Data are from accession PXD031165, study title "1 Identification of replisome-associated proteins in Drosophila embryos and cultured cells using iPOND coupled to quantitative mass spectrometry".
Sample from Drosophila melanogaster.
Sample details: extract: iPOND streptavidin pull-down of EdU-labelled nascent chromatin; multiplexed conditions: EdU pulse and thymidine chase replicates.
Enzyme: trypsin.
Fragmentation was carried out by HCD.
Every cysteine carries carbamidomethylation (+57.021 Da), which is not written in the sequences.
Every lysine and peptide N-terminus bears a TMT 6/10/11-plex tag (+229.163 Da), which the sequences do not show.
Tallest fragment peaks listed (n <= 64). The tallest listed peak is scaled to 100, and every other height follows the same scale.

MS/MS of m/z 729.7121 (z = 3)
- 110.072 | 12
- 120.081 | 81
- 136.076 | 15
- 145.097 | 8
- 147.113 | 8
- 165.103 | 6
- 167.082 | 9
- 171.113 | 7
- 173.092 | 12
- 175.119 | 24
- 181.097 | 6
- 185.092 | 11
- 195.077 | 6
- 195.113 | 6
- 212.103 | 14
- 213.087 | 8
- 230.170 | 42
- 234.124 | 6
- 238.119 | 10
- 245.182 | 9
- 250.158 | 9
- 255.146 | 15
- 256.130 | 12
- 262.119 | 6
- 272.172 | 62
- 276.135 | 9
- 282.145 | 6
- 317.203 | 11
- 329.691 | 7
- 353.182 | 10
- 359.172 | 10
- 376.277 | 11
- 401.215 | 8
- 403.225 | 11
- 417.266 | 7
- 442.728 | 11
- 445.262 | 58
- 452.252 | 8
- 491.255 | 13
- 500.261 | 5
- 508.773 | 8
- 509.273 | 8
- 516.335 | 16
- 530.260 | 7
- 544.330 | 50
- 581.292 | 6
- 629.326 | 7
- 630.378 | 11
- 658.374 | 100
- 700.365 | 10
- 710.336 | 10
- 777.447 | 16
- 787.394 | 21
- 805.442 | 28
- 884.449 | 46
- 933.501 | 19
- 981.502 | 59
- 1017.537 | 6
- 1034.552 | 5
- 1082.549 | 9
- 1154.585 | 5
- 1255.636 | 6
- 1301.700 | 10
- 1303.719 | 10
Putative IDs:
  SQVNFQTATPPSAVEEPR	high
Molecular formula: C92[13C]4H152N25[15N]O32
Error: -1.2 ppm
Backbone bonds with an ion: 17 of 17
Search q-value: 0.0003
Protein: Probable methylcrotonoyl-CoA carboxylase beta chain, mitochondrial (Mccc2, Q9V9A7)
Protein's organism: Drosophila melanogaster
Measured neutral mass: 2186.114 Da
Termini: one end was not made by the enzyme
Residues the ladder does not order: none
Identified fragments:
- Imm-F, 120.081
- internal TA-CO, 145.097
- internal PS-H2O, 167.082
- internal AV, 171.113
- internal TA, 173.092
- y1, 175.119
- internal PS, 185.092
- internal PP, 195.113
- cleaved tag, 230.170
- internal NF-CO, 234.124
- internal PSA-H2O, 238.119
- y2-NH3, 255.146
- internal PSA, 256.130
- internal NF, 262.119
- y2, 272.172
- internal FQ, 276.135
- internal PPS, 282.145
- b1, 317.203
- internal PPSA, 353.182
- y3, 401.215
- a2, 417.266
- y8^2, 442.728
- b2, 445.262
- internal PPSAV, 452.252
- y9^2, 491.255
- a3, 516.335
- y4, 530.260
- b3, 544.330
- internal PPSAVE, 581.292
- y5, 629.326
- a4, 630.378
- b4, 658.374
- y6, 700.365
- a5, 777.447
- y7, 787.394
- b5, 805.442
- y8, 884.449
- b6, 933.501
- y9, 981.502
- b7, 1034.552
- y10, 1082.549